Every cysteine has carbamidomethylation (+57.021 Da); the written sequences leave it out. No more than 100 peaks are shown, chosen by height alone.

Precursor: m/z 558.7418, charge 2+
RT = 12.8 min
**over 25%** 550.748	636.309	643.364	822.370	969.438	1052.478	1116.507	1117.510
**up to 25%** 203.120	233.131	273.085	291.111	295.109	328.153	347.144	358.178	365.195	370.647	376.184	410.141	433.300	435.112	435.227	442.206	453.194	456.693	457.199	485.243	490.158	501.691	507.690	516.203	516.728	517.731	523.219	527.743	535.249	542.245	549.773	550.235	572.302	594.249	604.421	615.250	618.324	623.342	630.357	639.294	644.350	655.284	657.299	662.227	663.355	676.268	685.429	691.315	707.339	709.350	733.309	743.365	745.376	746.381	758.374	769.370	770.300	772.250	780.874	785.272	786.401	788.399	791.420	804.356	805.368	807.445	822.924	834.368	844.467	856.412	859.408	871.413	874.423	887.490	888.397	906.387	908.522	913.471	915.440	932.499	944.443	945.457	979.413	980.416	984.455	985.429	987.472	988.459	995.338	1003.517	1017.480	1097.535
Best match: M(+15.99)FDAIM(+15.99)NDK 99%
PTMs: oxidation on M1 and oxidation on M6
Matched intensity: 28%
Cleavages seen: 6 of 8
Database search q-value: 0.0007
Order not shown by the fragments: N7-K9
Marked peaks: b2 295.109 | y3-H2O 358.178 | y3 376.184 | b3 410.141 | y4 523.219 | p-NH3 2+ 550.235 | y5-CH4SO 572.302 | b5 594.249 | y5 636.309 | y6 707.339 | y7-CH4SO 758.374 | y7-H2O 804.356 | y7 822.370 | y8 969.438

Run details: Sample source (organism): Phytophthora nicotianae. The sample: material: zoospore flagella membrane fraction; time: zoospore stage; medium: V8 liquid medium, then 2% water agar for 7 days, zoospores released in water; extract: membrane-enriched (Mem-PER), SDS-PAGE gel band in-gel tryptic digest. Digestion: trypsin. The mass spectrometer was timsTOF Pro.